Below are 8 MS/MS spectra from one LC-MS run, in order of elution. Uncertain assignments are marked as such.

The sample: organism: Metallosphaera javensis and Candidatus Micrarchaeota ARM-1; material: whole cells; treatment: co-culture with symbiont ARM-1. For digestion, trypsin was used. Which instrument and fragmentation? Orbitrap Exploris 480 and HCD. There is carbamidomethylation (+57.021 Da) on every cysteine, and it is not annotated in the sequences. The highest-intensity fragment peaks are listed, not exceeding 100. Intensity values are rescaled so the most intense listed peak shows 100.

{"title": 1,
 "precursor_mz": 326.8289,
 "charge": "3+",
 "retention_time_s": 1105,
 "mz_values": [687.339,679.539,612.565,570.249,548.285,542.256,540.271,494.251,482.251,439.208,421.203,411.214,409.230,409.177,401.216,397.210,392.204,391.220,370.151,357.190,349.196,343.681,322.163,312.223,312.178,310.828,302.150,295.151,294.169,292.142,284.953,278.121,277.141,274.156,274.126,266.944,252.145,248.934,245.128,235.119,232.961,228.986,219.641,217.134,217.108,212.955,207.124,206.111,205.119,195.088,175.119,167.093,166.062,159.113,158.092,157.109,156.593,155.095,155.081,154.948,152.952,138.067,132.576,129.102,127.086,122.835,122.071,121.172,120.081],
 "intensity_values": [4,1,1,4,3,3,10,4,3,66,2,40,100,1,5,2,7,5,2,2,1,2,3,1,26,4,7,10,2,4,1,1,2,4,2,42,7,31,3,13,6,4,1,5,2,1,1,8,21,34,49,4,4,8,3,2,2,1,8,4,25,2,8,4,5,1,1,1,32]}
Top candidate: HGPFMPHR
Confidence: high
Other contenders: none close
Modifications: none; Matched intensity: 69%; Measured neutral mass: 977.465 Da; Residues the ladder does not order: H1-G2
Annotated peaks:
imm(F): 120.081
int(GP-CO): 127.086
int(GP): 155.081
y2(2+): 156.593
y1-H2O: 157.109
y1-NH3: 158.092
a2: 167.093
y1: 175.119
b2: 195.088
y3(2+): 205.119
int(PH-CO): 207.124
int(PF-CO): 217.134
int(PH): 235.119
int(PF): 245.128
b3: 292.142
y2-H2O: 294.169
y2-NH3: 295.151
int(GPF): 302.150
y2: 312.178
y3-H2O: 391.220
y3-NH3: 392.204
y3: 409.230
a4: 411.214
b4: 439.208
y4: 540.271
a5: 542.256
b5: 570.249
y5: 687.339

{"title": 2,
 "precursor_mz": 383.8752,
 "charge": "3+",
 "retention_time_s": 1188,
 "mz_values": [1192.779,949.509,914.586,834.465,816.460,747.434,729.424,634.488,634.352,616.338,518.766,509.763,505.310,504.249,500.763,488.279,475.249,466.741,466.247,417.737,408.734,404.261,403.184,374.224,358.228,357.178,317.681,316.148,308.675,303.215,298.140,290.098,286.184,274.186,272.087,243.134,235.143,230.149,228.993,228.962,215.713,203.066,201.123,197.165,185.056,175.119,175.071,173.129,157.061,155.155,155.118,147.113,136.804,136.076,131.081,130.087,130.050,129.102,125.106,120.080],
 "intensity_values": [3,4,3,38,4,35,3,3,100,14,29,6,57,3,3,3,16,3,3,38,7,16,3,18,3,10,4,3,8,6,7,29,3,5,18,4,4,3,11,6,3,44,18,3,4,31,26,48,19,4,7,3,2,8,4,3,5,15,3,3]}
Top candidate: LSDSLETTKR
Confidence: high
Other contenders: none close
Modifications: none; Matched intensity: 83%; Measured neutral mass: 1148.604 Da; Residues the ladder does not order: none
Annotated peaks:
a2: 173.129
int(SD-CO): 175.071
y1: 175.119
int(SD-H2O): 185.056
b2: 201.123
int(SD): 203.066
int(TK): 230.149
int(LE): 243.134
int(SDS-H2O): 272.087
y2-NH3: 286.184
int(SDS): 290.098
b3-H2O: 298.140
y2: 303.215
y5-H2O(2+): 308.675
b3: 316.148
y5(2+): 317.681
y6(2+): 374.224
b4: 403.184
y3: 404.261
y7-H2O(2+): 408.734
y7(2+): 417.737
y8-H2O(2+): 466.247
y8-NH3(2+): 466.741
y8(2+): 475.249
y4-NH3: 488.279
y4: 505.310
y9-H2O(2+): 509.763
y9(2+): 518.766
y5-H2O: 616.338
y5: 634.352
y6-H2O: 729.424
y6: 747.434
y7-H2O: 816.460
y7: 834.465
y8: 949.509

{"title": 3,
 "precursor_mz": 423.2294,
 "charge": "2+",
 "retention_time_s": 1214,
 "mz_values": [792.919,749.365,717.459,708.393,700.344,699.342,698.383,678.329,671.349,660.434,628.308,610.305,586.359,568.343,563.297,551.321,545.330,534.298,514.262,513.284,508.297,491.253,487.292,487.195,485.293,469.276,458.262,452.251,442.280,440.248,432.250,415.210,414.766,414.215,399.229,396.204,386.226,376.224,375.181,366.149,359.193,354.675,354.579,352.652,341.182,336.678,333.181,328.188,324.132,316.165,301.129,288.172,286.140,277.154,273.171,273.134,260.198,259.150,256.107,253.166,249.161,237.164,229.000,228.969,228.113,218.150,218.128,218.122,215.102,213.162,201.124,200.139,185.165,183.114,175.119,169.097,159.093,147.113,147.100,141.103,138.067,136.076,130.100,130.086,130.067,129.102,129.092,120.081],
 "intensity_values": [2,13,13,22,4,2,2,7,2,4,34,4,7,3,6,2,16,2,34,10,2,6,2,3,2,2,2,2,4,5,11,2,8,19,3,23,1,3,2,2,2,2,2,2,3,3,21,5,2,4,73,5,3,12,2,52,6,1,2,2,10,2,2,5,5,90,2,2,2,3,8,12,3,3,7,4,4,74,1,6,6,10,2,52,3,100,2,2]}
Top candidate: HYLVDAK
Confidence: high
Other contenders: none close
Modifications: none; Matched intensity: 75%; Measured neutral mass: 844.444 Da; Residues the ladder does not order: none
Annotated peaks:
y1-H2O: 129.102
y1-NH3: 130.086
imm(Y): 136.076
y1: 147.113
int(LV-CO): 185.165
y2-H2O: 200.139
y2-NH3: 201.124
int(LV): 213.162
int(VD): 215.102
y2: 218.150
int(YL-CO): 249.161
a2: 273.134
y5(2+): 273.171
int(YL): 277.154
int(VDA): 286.140
b2: 301.129
int(LVD): 328.188
y3: 333.181
int(YLV): 376.224
b3-H2O: 396.204
b3: 414.215
y4: 432.250
int(YLVD): 491.253
b4: 513.284
y5: 545.330
b5-H2O: 610.305
b5: 628.308
a6: 671.349
b6: 699.342
y6: 708.393

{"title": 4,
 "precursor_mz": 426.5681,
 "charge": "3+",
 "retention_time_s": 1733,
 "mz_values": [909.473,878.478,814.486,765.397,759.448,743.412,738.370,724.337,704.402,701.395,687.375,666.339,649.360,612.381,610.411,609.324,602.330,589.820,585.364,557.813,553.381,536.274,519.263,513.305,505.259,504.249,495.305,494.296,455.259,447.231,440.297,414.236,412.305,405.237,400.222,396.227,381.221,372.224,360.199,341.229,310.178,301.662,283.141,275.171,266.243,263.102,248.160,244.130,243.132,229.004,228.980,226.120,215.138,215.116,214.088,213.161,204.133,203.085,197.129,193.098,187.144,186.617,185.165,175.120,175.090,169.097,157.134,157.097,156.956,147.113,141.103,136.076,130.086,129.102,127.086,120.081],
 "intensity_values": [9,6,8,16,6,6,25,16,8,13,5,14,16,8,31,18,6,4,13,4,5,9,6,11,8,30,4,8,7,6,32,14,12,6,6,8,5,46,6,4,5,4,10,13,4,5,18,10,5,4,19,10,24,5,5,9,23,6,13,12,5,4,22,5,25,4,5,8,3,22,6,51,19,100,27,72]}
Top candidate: VGDKIVFM(ox)PAGK
Confidence: high
Other contenders: none close
Modifications: oxidation on M8; Matched intensity: 42%; Measured neutral mass: 1276.682 Da; Residues the ladder does not order: D3-K4
Annotated peaks:
imm(F): 120.081
a2: 129.102
y1-NH3: 130.086
y1: 147.113
b2: 157.097
y4(2+): 186.617
y2: 204.133
int(PAG): 226.120
a3: 244.130
y3: 275.171
y4: 372.224
b4: 400.222
precursor-CH4SO(3+): 405.237
int(GDKI): 414.236
b5: 513.305
y5: 519.263
y11(2+): 589.820
y6-CH4SO: 602.330
b6: 612.381
y6: 666.339
b7: 759.448
y7: 765.397
y8-CH4SO: 814.486
y8: 878.478

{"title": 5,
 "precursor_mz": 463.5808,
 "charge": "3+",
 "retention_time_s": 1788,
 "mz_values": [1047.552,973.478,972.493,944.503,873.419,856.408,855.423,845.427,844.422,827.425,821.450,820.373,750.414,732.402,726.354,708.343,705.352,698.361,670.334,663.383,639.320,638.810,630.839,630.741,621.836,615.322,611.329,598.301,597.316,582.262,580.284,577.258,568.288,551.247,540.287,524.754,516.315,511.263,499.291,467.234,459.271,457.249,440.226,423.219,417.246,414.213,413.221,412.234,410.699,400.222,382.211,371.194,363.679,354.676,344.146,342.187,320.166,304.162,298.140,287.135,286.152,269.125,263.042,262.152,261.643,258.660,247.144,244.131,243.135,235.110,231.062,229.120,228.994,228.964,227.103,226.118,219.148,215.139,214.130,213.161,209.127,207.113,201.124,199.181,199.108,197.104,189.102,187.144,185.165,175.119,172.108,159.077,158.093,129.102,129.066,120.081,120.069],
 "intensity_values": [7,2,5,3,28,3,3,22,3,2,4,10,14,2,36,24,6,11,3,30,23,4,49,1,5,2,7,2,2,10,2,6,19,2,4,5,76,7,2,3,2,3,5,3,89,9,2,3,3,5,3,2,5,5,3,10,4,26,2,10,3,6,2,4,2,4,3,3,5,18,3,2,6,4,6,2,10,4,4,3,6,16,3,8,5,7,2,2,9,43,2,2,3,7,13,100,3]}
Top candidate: GAGRPEASFVIER
Confidence: high
Other contenders: none close
Modifications: none; Matched intensity: 82%; Measured neutral mass: 1387.721 Da; Residues the ladder does not order: G1-A2, G3-R4, P5-E6
Annotated peaks:
imm(F): 120.081
b2: 129.066
a3: 158.093
int(AS): 159.077
y1: 175.119
int(VI-CO): 185.165
int(PE-CO): 199.108
int(SF-CO): 207.113
y3(2+): 209.127
int(VI): 213.161
int(GR): 214.130
int(IE-CO): 215.139
int(FV-CO): 219.148
int(PE): 227.103
int(SF): 235.110
int(IE): 243.135
int(FV): 247.144
y4(2+): 258.660
y2-H2O: 286.152
y2-NH3: 287.135
int(PEA): 298.140
y2: 304.162
b7(2+): 320.166
b4: 342.187
b8-H2O(2+): 354.676
b8(2+): 363.679
y3-NH3: 400.222
y3: 417.246
int(GRPE): 440.226
y8-NH3(2+): 467.234
y4-NH3: 499.291
y4: 516.315
a6: 540.287
b6: 568.288
a7: 611.329
y11-H2O(2+): 621.836
y11(2+): 630.839
b7: 639.320
y5: 663.383
a8: 698.361
b8-H2O: 708.343
b8: 726.354
y6-H2O: 732.402
y6: 750.414
y7: 821.450
a9: 845.427
b9-H2O: 855.423
b9: 873.419
b10: 972.493
y9: 1047.552

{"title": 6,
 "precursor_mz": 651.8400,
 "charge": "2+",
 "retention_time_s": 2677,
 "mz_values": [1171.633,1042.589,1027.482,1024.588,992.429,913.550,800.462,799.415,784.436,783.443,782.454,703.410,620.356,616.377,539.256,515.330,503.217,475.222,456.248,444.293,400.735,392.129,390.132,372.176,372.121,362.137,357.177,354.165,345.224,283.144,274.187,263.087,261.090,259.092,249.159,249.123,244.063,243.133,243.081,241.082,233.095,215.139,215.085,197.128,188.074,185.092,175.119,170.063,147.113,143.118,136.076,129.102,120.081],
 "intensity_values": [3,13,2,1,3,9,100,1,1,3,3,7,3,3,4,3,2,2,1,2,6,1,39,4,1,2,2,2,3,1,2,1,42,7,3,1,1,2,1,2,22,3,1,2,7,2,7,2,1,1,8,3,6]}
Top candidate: MEELPSTAVGIR
Confidence: high
Other contenders: none close
Modifications: none; Matched intensity: 84%; Measured neutral mass: 1301.665 Da; Residues the ladder does not order: G10-I11
Annotated peaks:
y1: 175.119
int(PS): 185.092
int(EL-CO): 215.139
a2: 233.095
int(EE-H2O): 241.082
b2-H2O: 243.081
int(EL): 243.133
int(EE): 259.092
b2: 261.090
y3: 345.224
int(EEL-H2O): 354.165
int(PSTA): 357.177
a3: 362.137
b3-H2O: 372.121
int(EEL): 372.176
b3: 390.132
y8(2+): 400.735
y4: 444.293
int(PSTAV): 456.248
a4: 475.222
b4: 503.217
y5: 515.330
y6: 616.377
y7: 703.410
y8-H2O: 782.454
y8-NH3: 783.443
y8: 800.462
y9: 913.550
y10-H2O: 1024.588
y10: 1042.589
y11: 1171.633

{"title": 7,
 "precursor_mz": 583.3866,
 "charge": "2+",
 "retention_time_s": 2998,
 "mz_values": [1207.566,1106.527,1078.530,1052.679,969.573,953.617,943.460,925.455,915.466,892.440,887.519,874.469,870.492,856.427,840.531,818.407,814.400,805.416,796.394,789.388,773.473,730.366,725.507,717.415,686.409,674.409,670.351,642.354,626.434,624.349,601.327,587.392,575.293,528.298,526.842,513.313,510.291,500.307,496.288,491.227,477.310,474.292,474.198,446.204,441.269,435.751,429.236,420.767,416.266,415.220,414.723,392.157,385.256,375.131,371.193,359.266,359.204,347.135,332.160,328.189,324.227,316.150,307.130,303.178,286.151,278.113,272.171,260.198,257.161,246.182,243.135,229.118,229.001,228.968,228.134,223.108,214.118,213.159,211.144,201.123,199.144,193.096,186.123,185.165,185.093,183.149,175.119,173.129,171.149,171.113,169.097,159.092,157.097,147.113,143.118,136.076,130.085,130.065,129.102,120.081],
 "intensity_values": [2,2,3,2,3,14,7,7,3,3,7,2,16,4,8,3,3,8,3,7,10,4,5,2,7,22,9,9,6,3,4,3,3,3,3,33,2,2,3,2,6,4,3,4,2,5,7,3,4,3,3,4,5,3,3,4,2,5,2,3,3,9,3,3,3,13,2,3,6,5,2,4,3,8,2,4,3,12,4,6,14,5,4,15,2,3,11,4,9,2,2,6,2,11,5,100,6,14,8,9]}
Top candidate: IVLDVLKPIR
Confidence: medium
Other contenders: LVLDVLKPIR [very low]
Measured neutral mass: 1164.759 Da
Annotated peaks (top candidate):
y1: 175.119
a2: 185.165
b2: 213.159
y3: 385.256
y7(2+): 420.767
b4: 441.269
y8(2+): 477.310
y9(2+): 526.842
y5: 626.434
y6: 725.507
y7: 840.531
y8: 953.617
y9: 1052.679

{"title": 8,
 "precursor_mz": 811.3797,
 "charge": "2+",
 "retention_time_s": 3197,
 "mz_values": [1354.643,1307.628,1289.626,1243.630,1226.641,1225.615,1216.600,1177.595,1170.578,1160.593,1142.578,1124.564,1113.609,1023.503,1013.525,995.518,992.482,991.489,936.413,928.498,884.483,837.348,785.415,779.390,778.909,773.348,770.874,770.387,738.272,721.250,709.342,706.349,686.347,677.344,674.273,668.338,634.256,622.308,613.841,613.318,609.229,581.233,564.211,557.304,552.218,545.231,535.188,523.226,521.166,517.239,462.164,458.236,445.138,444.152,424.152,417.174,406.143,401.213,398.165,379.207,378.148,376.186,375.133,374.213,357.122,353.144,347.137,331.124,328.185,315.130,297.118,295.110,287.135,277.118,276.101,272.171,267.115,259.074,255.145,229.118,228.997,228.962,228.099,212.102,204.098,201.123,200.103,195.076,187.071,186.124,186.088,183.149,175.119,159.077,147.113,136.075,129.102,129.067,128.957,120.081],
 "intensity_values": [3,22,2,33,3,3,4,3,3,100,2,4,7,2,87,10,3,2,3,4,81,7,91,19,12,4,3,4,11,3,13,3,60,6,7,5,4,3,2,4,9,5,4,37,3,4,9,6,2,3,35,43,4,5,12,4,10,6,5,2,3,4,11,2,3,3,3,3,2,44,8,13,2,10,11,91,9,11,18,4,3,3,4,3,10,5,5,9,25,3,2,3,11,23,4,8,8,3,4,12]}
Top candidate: DAQM(ox)FEVVEVGEPR
Confidence: high
Other contenders: none close
Modifications: oxidation on M4; Matched intensity: 81%; Measured neutral mass: 1620.745 Da; Residues the ladder does not order: D1-A2
Annotated peaks:
imm(F): 120.081
a2: 159.077
y1: 175.119
b2: 187.071
int(AQ): 200.103
int(EV-CO): 201.123
int(EV): 229.118
y2-NH3: 255.145
int(M(ox)F-CO): 267.115
y2: 272.171
int(QM(ox)): 276.101
int(FE): 277.118
a3: 287.135
int(M(ox)F): 295.110
b3-H2O: 297.118
b3: 315.130
int(EVV): 328.185
int(AQM(ox)): 347.137
int(FEV): 376.186
b4-CH4SO: 398.165
y3: 401.213
int(M(ox)FE-H2O): 406.143
int(M(ox)FE): 424.152
b4-H2O: 444.152
b4-NH3: 445.138
y4: 458.236
b4: 462.164
b5-CH4SO: 545.231
y5: 557.304
b5: 609.229
y6-H2O: 668.338
b6-CH4SO: 674.273
y6: 686.347
y12-H2O(2+): 709.342
b6-NH3: 721.250
b6: 738.272
b7-CH4SO: 773.348
y7: 785.415
b7: 837.348
y8: 884.483
b8: 936.413
y9-H2O: 995.518
y9: 1013.525
y10-H2O: 1142.578
y10: 1160.593
y11-CH4SO: 1243.630
y11-H2O: 1289.626
y11: 1307.628